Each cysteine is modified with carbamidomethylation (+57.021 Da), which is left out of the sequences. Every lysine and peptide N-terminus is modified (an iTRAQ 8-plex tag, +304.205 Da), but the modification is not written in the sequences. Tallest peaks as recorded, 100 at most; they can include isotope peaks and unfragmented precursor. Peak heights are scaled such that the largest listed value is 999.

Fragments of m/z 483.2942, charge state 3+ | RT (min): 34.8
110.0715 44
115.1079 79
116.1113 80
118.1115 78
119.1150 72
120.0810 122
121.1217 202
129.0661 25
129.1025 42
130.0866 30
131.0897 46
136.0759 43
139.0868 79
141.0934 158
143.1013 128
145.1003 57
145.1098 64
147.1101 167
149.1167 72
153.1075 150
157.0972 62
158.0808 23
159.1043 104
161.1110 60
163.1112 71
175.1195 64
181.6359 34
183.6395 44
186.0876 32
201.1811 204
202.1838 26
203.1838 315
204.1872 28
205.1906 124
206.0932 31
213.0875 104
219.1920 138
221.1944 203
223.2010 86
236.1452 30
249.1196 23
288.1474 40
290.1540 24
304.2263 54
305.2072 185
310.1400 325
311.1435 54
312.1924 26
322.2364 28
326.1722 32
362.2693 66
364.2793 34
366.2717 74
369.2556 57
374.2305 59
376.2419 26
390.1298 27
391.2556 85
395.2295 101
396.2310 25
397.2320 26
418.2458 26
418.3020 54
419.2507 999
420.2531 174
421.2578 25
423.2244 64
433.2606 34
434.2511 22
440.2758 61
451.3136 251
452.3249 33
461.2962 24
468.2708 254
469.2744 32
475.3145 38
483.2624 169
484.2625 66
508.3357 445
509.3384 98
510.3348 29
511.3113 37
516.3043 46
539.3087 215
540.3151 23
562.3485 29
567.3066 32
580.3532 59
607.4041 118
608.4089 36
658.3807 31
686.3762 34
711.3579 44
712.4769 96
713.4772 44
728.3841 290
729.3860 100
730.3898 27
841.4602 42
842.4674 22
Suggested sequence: NPPDIVGK (0.99)
Chemical formula: C51[13C]14H110N16[15N]2O18; Bond coverage: 6 of 7; Residues the ladder does not order: P3-D4
Assignments:
- 115.1079: reporter ion
- 116.1113: reporter ion
- 118.1115: reporter ion
- 119.1150: reporter ion
- 121.1217: reporter ion
- 310.1400: internal-PPD
- 311.1435: internal-PPD M+1
- 391.2556: a1
- 419.2507: b1
- 420.2531: b1 M+1
- 421.2578: b1 M+2
- 451.3136: y1
- 508.3357: y2
- 509.3384: y2 M+1
- 516.3043: b2
- 607.4041: y3
- 608.4089: y3 M+1
- 711.3579: b4-NH3
- 728.3841: b4
- 729.3860: b4 M+1
- 730.3898: b4 M+2
- 841.4602: b5
- 842.4674: b5 M+1

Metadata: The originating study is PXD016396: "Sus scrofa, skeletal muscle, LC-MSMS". The sample was obtained from Sus scrofa domesticus. Recorded for this sample: run type: fraction series; strain: Duroc x Landrace x Large White crossbred; material: longissimus dorsi skeletal muscle; multiplexed diets: control (1.31% lysine), lysine deficiency (0.83% lysine), lysine rescue, pooled reference; fraction: 12. The peptides come from proteins digested with trypsin. The mass spectrometer used was Orbitrap Fusion, with HCD as the fragmentation method.